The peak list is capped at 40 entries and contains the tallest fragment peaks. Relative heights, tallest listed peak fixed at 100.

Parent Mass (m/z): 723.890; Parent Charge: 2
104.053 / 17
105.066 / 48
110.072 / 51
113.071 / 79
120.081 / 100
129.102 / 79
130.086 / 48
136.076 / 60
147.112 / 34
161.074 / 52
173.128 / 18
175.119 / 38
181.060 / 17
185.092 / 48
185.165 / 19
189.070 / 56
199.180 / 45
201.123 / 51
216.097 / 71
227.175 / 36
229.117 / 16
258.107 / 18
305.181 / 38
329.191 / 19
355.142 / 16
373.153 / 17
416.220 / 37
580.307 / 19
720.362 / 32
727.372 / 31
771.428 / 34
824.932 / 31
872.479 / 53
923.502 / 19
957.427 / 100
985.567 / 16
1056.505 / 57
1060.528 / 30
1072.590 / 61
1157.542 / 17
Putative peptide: TSSVSITEIISPGR
Match probability: 90%
Calculated mass: 1445.7726 Da
Share of listed intensity explained: 17%
Backbone bonds with an ion: 7 of 13
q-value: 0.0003
Order not shown by the fragments: T1-V4, E8-I10, P12-G13
Ions assigned:
104.053 / 17 <n/a>
105.066 / 48 <n/a>
110.072 / 51 <n/a>
113.071 / 79 <n/a>
120.081 / 100 <n/a>
129.102 / 79 <n/a>
130.086 / 48 <n/a>
136.076 / 60 <n/a>
147.112 / 34 <n/a>
161.074 / 52 <n/a>
173.128 / 18 <n/a>
175.119 / 38 <y(1)+>
181.060 / 17 <n/a>
185.092 / 48 <n/a>
185.165 / 19 <n/a>
189.070 / 56 <n/a>
199.180 / 45 <n/a>
201.123 / 51 <n/a>
216.097 / 71 <n/a>
227.175 / 36 <n/a>
229.117 / 16 <n/a>
258.107 / 18 <b(3)-H2O+>
305.181 / 38 <n/a>
329.191 / 19 <y(3)+>
355.142 / 16 <n/a>
373.153 / 17 <n/a>
416.220 / 37 <y(4)+>
580.307 / 19 <n/a>
720.362 / 32 <n/a>
727.372 / 31 <n/a>
771.428 / 34 <y(7)+>
824.932 / 31 <n/a>
872.479 / 53 <y(8)+>
923.502 / 19 <n/a>
957.427 / 100 <n/a>
985.567 / 16 <y(9)+>
1056.505 / 57 <n/a>
1060.528 / 30 <n/a>
1072.590 / 61 <y(10)+>
1157.542 / 17 <n/a>

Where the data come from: Sample species: Homo sapiens. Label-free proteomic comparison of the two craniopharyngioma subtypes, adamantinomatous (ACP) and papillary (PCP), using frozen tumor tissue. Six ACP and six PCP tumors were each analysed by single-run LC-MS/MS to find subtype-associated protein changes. Conditions of this sample: material: tumor tissue; clinical group: adamantinomatous craniopharyngioma. Proteolysis: trypsin. Instrument: Q Exactive Plus; fragmentation: HCD.